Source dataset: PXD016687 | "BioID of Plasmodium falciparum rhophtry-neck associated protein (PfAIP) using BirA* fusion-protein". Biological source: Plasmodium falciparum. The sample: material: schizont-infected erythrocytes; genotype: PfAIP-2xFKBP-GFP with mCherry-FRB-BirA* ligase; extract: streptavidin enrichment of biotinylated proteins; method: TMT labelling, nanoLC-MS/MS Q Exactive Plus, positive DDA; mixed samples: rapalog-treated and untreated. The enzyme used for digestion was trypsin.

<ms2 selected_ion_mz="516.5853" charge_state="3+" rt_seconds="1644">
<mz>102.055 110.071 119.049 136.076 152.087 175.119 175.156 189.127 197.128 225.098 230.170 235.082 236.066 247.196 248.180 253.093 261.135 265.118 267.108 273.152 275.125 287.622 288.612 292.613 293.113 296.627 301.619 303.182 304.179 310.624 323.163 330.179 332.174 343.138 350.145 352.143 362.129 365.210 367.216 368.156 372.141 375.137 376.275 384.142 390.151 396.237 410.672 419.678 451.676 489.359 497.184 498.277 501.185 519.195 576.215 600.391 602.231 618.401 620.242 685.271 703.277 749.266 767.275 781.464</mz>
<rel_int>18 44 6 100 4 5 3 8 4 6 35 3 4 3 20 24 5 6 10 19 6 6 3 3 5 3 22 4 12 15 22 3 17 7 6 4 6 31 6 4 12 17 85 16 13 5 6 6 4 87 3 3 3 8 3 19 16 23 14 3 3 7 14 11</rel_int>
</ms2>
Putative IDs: {"DHHETM(+15.99)YELK(+229.16)": 0.99}
Chemical formula: C64[13C]4H103N16[15N]O22S
Theoretical neutral mass: 1546.7289 Da
Backbone bonds with an ion: 8 of 9
From protein: Eukaryotic translation initiation factor 3 subunit F, putative (PF3D7_0918300, Q8I2X0)
Residues: 94-103
Protein's organism: Plasmodium falciparum
Observed mass: 1546.734 Da
Marked peaks: {"imm. E": 102.06, "imm. H": 110.07, "imm. Y": 136.08, "a2": 225.10, "whole tag": 230.17, "b2-H2O": 235.08, "b2": 253.09, "int. YE-CO": 265.12, "int. HE": 267.11, "int. HH": 275.13, "int. YE": 293.11, "b5-H2O²⁺": 301.62, "b5²⁺": 310.62, "int. HET-H2O": 350.15, "int. HET": 368.16, "b3-H2O": 372.14, "b6-H2O²⁺": 375.14, "y1": 376.28, "b6²⁺": 384.14, "b3": 390.15, "y2": 489.36, "b4-H2O": 501.19, "b4": 519.20, "y3-H2O": 600.39, "b5-H2O": 602.23, "y3": 618.40, "b5": 620.24, "b6-CH4SO": 703.28, "b6-H2O": 749.27, "b6": 767.28, "y4": 781.46}